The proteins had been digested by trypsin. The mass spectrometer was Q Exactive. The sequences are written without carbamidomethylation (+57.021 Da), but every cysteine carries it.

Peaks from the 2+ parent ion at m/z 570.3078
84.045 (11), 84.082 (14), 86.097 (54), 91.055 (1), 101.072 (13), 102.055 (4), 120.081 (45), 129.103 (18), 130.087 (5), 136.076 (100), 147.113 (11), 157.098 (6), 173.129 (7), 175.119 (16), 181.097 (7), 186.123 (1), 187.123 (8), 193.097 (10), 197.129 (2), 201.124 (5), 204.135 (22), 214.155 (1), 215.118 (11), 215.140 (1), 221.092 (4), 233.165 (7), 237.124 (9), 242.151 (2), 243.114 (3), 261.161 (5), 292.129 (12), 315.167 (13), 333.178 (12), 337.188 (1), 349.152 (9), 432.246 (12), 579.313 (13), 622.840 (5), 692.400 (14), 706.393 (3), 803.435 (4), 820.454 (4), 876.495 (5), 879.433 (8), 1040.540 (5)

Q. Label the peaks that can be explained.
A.
- immonium E-H2O, 84.05
- immonium K-NH3, 84.08
- immonium L/I, 86.10
- immonium Q, 101.07
- immonium E, 102.06
- immonium F, 120.08
- a2, 129.10
- y1-NH3, 130.09
- immonium Y, 136.08
- y1, 147.11
- b2, 157.10
- y2-H2O, 186.12
- internal GY-CO, 193.10
- y2, 204.14
- internal QL-CO, 214.16
- internal GY, 221.09
- internal LF-CO, 233.17
- internal QL, 242.15
- internal LF, 261.16
- internal YQ, 292.13
- y3-H2O, 315.17
- y3, 333.18
- internal GYQ, 349.15
- y4, 432.25
- y5, 579.31
- y6, 692.40
- y7-NH3, 803.44
- y7, 820.45
- y9, 1040.54

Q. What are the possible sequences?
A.
#1 VGYQLFVEGK (confidence 0.99)

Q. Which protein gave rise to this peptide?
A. Coatomer subunit alpha (LMXM_33_4310, E9B5M6), residues 991 to 1000.

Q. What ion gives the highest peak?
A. m/z 136.076 = immonium Y; the immonium ion of tyrosine.

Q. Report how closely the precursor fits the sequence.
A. Taking 570.3084 as the calculated m/z, the error equals -1.1 ppm.